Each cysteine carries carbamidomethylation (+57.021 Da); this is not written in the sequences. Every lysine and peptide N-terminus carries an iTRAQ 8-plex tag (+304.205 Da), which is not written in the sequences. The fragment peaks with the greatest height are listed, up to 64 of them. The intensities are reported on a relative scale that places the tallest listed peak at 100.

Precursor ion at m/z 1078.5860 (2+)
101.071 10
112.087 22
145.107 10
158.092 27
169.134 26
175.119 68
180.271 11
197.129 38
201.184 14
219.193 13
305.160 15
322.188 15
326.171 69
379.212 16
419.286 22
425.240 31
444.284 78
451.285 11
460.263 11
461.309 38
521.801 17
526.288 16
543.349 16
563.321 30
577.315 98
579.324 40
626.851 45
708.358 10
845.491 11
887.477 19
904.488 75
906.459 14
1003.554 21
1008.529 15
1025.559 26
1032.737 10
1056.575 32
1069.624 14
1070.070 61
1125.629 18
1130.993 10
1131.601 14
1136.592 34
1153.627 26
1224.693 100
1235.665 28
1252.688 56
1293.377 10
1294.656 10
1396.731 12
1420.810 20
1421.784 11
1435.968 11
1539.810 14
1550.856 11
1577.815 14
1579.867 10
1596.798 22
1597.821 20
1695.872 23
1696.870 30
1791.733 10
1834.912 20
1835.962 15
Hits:
- RVGGSTYQVPVEVTGFR - 0.99
Elemental formula: C89[13C]7H154N27[15N]O28 | Theoretical neutral mass: 2155.1693 Da | Error: -5.5 ppm | Backbone bonds with an ion: 12 of 16
Peak labels: 1224.693 -> a9, 577.315 -> b8^2+, 904.488 -> y8, 326.171 -> internal PVE, 175.119 -> y1, 1070.070 -> precursor-NH3^2+, 1252.688 -> b9, 626.851 -> b9^2+, 579.324 -> y5, 197.129 -> internal VP, 461.309 -> b1, 1136.592 -> b8-NH3, 425.240 -> internal VPVE, 1696.870 -> y16 isotope, 1235.665 -> b9-NH3, 158.092 -> y1-NH3, 1025.559 -> b7, 1153.627 -> b8, 169.134 -> internal VP-CO, 1695.872 -> y16, 1596.798 -> y15, 112.087 -> immonium R-NH3, 1003.554 -> y9, 887.477 -> y8-NH3, 1125.629 -> a8, 543.349 -> b2-NH3, 526.288 -> internal PVEVT, 379.212 -> y3, 1008.529 -> b7-NH3, 305.160 -> y2-NH3, 322.188 -> y2, 1539.810 -> y14, 1131.601 -> y10, 845.491 -> b6-NH3, 708.358 -> y6, 101.071 -> immonium Q, 1294.656 -> y11

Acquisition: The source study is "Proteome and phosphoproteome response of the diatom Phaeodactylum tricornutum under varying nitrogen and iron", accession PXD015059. Sample species: Phaeodactylum tricornutum. Peptides were generated by digestion with trypsin. Data were collected on LTQ Orbitrap Velos.